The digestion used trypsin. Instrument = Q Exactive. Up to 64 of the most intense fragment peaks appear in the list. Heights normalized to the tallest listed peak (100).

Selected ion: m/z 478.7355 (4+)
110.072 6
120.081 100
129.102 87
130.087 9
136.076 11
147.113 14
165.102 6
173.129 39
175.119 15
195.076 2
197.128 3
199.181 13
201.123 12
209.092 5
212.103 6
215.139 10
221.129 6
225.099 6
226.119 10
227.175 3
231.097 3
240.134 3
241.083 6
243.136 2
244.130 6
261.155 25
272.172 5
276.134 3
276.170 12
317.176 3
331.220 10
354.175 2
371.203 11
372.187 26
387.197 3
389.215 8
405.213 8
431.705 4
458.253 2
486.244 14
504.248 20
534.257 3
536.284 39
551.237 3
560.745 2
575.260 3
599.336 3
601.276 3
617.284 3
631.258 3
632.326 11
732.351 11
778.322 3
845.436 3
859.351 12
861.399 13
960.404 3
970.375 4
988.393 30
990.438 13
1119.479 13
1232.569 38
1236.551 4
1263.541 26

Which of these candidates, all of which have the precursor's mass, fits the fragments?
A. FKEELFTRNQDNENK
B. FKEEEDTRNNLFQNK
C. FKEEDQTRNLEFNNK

Candidate B.

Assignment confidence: confident, 99%
Assignments: {"imm. F": 120.081, "y1-H2O": 129.102, "y4": 536.284, "b10": 1263.541, "y3-NH3": 372.187, "y2": 261.155, "y1": 147.113, "int TRNN": 486.244, "b2": 276.170, "y3-H2O": 371.203, "y1-NH3": 130.087, "y3": 389.215, "b3": 405.213, "y2-NH3": 244.130, "b4": 534.257, "b9++": 575.260, "b6": 778.322, "b3-H2O": 387.197}